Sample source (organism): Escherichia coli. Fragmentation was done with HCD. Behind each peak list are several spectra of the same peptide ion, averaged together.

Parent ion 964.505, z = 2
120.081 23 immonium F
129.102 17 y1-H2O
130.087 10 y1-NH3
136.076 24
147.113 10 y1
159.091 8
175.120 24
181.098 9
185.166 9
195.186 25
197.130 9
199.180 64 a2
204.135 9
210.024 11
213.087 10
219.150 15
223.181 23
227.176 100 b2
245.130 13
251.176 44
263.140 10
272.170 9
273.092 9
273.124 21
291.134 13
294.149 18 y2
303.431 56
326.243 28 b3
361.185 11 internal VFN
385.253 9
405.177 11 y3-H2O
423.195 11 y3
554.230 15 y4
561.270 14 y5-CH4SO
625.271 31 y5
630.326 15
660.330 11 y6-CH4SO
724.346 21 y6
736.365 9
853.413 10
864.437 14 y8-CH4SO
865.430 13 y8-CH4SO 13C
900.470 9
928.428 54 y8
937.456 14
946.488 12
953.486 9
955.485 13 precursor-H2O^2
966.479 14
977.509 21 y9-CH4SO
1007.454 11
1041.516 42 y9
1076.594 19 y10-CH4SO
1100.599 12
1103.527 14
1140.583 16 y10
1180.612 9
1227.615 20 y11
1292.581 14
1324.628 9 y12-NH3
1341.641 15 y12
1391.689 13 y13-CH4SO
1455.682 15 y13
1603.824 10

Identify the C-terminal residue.
K, that is, lysine.

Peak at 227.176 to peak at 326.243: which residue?
The observed gap, 99.067, agrees with the residue mass of valine (V), 99.068.

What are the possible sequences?
IIVFNNSVLGFVAMEM[Oxidation]K
Est. probability: 0.99

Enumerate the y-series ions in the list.
y1, y2, y3, y4, y5, y6, y8, y9, y10, y11, y12 and y13.